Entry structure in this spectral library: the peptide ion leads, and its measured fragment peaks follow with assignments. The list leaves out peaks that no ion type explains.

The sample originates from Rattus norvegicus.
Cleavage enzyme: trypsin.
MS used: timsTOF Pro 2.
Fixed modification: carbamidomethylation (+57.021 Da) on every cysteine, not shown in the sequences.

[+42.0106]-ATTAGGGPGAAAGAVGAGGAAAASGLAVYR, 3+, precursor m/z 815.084
298.136 = 33 [b3-H2O], 338.182 = 10 [y2], 369.175 = 100 [b4-H2O],
387.187 = 18 [b4], 426.193 = 9 [b5-H2O], 444.209 = 9 [b5],
501.227 = 14 [b6], 508.290 = 12 [y4], 558.250 = 16 [b7],
678.390 = 50 [y6], 694.313 = 17 [b9-H2O], 765.425 = 85 [y7],
783.359 = 33 [b10], 836.467 = 43 [y8], 854.392 = 9 [b11],
907.497 = 53 [y9], 978.525 = 49 [y10], 1163.609 = 35 [y13],
1291.668 = 30 [y15], 1885.994 = 56 [y23], 1942.995 = 13 [y24],
2000.044 = 29 [y25], 2057.044 = 43 [y26]
Reliability: near certain

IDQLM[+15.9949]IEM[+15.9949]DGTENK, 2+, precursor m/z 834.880
357.173 = 14 [b3], 470.259 = 9 [b4], 491.244 = 3 [y4],
504.207 = 6 [int DQLM[+15.9949]], 548.265 = 2 [y5], 599.276 = 6 [b5-H2O],
617.297 = 12 [b5], 663.291 = 5 [y6], 711.823 = 4 [y12-H2O^2+],
720.822 = 7 [y12^2+], 730.378 = 16 [b6], 810.326 = 5 [y7],
939.366 = 17 [y8], 1052.455 = 10 [y9], 1199.505 = 3 [y10],
1312.575 = 3 [y11], 1440.650 = 2 [y12], 1668.746 = 100 [parent]
Reliability: near certain